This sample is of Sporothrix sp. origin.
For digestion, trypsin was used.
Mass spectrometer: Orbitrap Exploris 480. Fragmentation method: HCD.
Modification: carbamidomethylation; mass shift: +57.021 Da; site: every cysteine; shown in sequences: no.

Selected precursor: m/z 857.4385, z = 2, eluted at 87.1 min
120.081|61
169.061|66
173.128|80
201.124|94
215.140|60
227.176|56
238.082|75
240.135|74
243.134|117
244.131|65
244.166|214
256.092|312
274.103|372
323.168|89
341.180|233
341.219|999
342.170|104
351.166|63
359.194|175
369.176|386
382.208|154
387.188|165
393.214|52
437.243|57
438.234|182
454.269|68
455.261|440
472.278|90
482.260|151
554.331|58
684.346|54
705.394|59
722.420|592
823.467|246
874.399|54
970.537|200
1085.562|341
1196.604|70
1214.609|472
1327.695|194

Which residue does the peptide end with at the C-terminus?
K (lysine).

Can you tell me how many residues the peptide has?
Its length is 16 residues.

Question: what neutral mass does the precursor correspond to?
Multiplying (m/z − 1.00728) by 2 gives a neutral mass of 1712.862 Da.

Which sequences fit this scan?
EGSLLEDFTPAVNPPK
Match confidence: 99%
Competing matches: n/a

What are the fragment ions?
120.081 → imm(F)
169.061 → b2-H2O
173.128 → int(SL-CO)
201.124 → int(SL)
215.140 → int(LE-CO)
227.176 → int(LL)
243.134 → int(LE)
244.166 → y2
256.092 → b3-H2O
274.103 → b3
341.219 → y3
359.194 → a4
369.176 → b4-H2O
382.208 → int(PAVN)
387.188 → b4
438.234 → y4-NH3
455.261 → y4
482.260 → b5-H2O
554.331 → y5
705.394 → y7-NH3
722.420 → y7
823.467 → y8
970.537 → y9
1085.562 → y10
1196.604 → y11-H2O
1214.609 → y11
1327.695 → y12

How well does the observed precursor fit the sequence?
Expected m/z 857.4383; deviation +0.2 ppm.

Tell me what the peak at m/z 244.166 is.
The ion y2 accounts for m/z 244.166: the last 2 residues (PK), charge 1+.

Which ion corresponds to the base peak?
m/z 341.219 is labelled y3, which refers to the last 3 residues (PPK), charge 1+.